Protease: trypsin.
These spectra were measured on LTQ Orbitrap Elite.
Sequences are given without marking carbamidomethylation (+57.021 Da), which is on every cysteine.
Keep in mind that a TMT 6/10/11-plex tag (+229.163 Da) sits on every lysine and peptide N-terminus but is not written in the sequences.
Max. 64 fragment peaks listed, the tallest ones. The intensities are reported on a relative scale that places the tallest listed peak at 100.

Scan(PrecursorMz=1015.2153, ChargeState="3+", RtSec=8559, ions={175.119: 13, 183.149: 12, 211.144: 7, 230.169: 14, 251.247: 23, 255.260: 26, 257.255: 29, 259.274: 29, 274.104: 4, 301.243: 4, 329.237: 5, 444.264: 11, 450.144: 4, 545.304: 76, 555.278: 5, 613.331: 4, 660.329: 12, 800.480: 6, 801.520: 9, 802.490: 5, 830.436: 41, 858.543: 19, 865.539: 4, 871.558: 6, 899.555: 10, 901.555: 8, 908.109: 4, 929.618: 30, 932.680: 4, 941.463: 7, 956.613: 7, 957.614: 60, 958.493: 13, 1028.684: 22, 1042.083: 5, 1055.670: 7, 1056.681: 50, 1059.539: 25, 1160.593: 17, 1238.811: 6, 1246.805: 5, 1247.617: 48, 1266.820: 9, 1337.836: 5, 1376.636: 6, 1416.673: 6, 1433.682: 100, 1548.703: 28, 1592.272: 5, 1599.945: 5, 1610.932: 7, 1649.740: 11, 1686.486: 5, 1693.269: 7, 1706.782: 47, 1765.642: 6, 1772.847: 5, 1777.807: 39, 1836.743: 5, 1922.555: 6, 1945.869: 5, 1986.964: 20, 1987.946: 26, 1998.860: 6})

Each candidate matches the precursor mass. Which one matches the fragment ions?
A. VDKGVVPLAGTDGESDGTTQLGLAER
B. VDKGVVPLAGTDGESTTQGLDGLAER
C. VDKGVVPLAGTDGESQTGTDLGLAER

Best fit: B
Count of matched b and y ions: 19 for A, 23 for B and 19 for C.

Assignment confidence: secure, 99%
Ions assigned: y(1) (175.12), y(5) (545.30), y(6) (660.33), y(8) (830.44), y(9) (958.49), y(10) (1059.54), y(11) (1160.59), y(12) (1247.62), y(14) (1433.68), y(15) (1548.70), y(16) (1649.74), y(17) (1706.78), y(18) (1777.81), y(20) (1987.95), b(1) (329.24), b(2) (444.26), b(3) (801.52), b(4) (858.54), b(5) (957.61), b(6) (1056.68), b(8) (1266.82), b(9) (1337.84), b(12) (1610.93), y(9)-NH3 (941.46), y(14)-NH3 (1416.67), a(1) (301.24), a(5) (929.62), a(6) (1028.68), internal-PL-CO (183.15), internal-PL (211.14), internal-GTD (274.10), internal-PLAGTD (555.28), whole tag (230.17)